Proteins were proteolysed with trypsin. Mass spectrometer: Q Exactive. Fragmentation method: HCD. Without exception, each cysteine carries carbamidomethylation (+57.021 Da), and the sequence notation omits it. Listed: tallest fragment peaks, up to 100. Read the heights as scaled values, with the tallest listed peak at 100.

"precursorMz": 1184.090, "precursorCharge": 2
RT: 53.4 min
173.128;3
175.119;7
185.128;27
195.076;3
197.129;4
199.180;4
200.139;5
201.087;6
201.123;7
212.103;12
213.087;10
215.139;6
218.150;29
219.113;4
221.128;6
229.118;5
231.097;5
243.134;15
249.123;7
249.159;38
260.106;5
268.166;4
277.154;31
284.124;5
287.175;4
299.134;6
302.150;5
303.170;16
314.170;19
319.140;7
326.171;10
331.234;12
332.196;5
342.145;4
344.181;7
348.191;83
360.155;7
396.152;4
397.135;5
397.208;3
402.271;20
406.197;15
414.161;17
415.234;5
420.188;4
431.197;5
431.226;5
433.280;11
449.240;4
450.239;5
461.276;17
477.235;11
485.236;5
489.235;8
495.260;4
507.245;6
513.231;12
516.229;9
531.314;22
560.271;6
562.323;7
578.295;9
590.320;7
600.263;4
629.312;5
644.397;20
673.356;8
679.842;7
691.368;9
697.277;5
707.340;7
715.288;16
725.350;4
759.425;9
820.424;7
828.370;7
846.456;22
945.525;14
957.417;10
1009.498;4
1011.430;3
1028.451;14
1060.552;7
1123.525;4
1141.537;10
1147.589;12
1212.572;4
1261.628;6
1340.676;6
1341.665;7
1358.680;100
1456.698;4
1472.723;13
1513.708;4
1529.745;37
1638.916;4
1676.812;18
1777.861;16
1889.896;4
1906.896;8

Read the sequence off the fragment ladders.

The precursor appears at m/z 1184.090 with charge 2+; its neutral mass is 2366.165 Da.

The y-ion series, read from the C-terminus, with a start of 19.018 (water plus a proton):
y2 218.150: +199.132 = a gap that may be A + K (this step gives no order)
y3 331.234: +113.084 = L/I
y4 402.271: +71.037 = A
y5 531.314: +129.043 = E
y6 644.397: +113.083 = L/I
y7 759.425: +115.028 = D
y8 846.456: +87.031 = S
y9 945.525: +99.069 = V
y10 1060.552: +115.027 = D
y11 1147.589: +87.037 = S
y12 1261.628: +114.039 = N
y13 1358.680: +97.052 = P
y14 1472.723: +114.043 = N
y15 1529.745: +57.022 = G
y16 1676.812: +147.067 = F
y17 1777.861: +101.049 = T
y18 1906.896: +129.035 = E
From the end of the y ladder to the whole peptide (MH+): 460.28 = residues left unassigned

b series (read from the N-terminus; start 1.007, a proton):
b2 185.128: +184.121 = a gap that may be A + L/I (this step gives no order)
b3 348.191: +163.063 = Y
b4 461.276: +113.085 = L/I
b5 590.320: +129.044 = E
b6 691.368: +101.048 = T
b ion 1009.498: +318.130 = residues left unassigned

The steps fix [184.121 Da]YLETFGNPNSDVSDLEAL[199.132 Da], where a mass stands for residues that they leave open. Read L as L or I.

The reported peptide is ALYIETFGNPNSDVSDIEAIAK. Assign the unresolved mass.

184.121: AL, 184.121 by calculation
199.132: AK, 199.132 by calculation
Whole peptide: calculated 2366.164 Da, measured 2366.165.

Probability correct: 99%
Peak labels:
  185.13 b2
  200.14 y2-H2O
  201.09 int EA
  201.12 y2-NH3
  212.10 int NP
  213.09 int ET-H2O
  215.14 int IE-CO
  218.15 y2
  221.13 int TF-CO
  229.12 int DI
  231.10 int ET
  243.13 int IE
  249.12 int TF
  249.16 int LY-CO
  277.15 int LY
  299.13 int PNS
  314.17 int IEA
  319.14 int FGN
  326.17 int IET-H2O
  331.23 y3
  344.18 int IET
  348.19 b3
  402.27 y4
  406.20 int YIE
  414.16 int PNSD
  420.19 int TFGN
  433.28 a4
  461.28 b4
  507.25 int YIET
  513.23 int PNSDV
  531.31 y5
  562.32 a5
  590.32 b5
  600.26 int PNSDVS
  644.40 y6
  673.36 b6-H2O
  679.84 y13++
  691.37 b6
  759.43 y7
  820.42 b7-H2O
  846.46 y8
  945.53 y9
  1009.50 b9
  1060.55 y10
  1147.59 y11
  1261.63 y12
  1340.68 y13-H2O
  1341.67 y13-NH3
  1358.68 y13
  1472.72 y14
  1529.75 y15
  1676.81 y16
  1777.86 y17
  1906.90 y18